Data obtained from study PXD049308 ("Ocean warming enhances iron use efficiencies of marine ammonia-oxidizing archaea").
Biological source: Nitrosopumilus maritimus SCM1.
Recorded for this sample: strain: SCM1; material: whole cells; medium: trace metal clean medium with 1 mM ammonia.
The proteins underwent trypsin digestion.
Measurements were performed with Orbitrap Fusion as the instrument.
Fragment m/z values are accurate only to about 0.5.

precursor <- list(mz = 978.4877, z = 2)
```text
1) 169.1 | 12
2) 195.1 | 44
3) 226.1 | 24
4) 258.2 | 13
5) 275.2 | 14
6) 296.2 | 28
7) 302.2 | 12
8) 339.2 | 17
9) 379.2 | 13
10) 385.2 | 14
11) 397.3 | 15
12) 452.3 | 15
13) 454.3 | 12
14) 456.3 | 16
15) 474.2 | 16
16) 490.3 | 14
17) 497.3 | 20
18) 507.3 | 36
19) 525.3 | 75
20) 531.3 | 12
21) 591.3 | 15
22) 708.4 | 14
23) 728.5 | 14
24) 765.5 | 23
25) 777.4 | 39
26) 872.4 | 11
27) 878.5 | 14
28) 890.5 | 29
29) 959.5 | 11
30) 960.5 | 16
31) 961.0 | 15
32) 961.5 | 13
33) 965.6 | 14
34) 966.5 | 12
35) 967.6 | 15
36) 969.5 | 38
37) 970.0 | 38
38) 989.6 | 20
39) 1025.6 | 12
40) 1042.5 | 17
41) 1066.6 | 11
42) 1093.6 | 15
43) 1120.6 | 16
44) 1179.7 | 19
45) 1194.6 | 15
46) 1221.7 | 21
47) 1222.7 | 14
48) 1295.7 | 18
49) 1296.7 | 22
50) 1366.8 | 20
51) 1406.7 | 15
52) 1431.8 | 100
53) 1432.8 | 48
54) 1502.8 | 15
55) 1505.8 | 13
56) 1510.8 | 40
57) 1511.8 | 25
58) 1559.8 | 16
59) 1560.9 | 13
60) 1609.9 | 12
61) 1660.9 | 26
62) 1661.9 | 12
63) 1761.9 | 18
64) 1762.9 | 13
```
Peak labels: y2 = 275.2; y5 = 591.3; y6 = 777.4; y7 = 890.5; y8 = 989.6; y9 = 1120.6; y10 = 1221.7; y12 = 1431.8; y13 = 1502.8; y14 = 1559.8; y15 = 1660.9; y16 = 1761.9; b2 = 195.1; b3 = 296.2; b4 = 397.3; b5 = 454.3; b6 = 525.3; b10 = 967.6; b11 = 1066.6; b12 = 1179.7; y2-NH3 = 258.2; b4-H2O = 379.2; b6-H2O = 507.3; a6 = 497.3; y7-H2O or y16-H2O++ = 872.4; p-H2O++ = 969.5; y10 13C = 1222.7; y12 13C = 1432.8; y14 13C = 1560.9; y15 13C = 1661.9; y16 13C = 1762.9
Ranked matches:
  GHTTGAPITMVIWNSDQK - confident, 99%
Mods: none
Mass error: +1.9 ppm
Matched intensity: 58%
Bonds covered: 12 of 17
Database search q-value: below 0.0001
Species: Nitrosopumilus maritimus
Neutral mass: 1954.961 Da
Residues whose order the peaks leave open: G1-H2, P7-I8, N14-D16, Q17-K18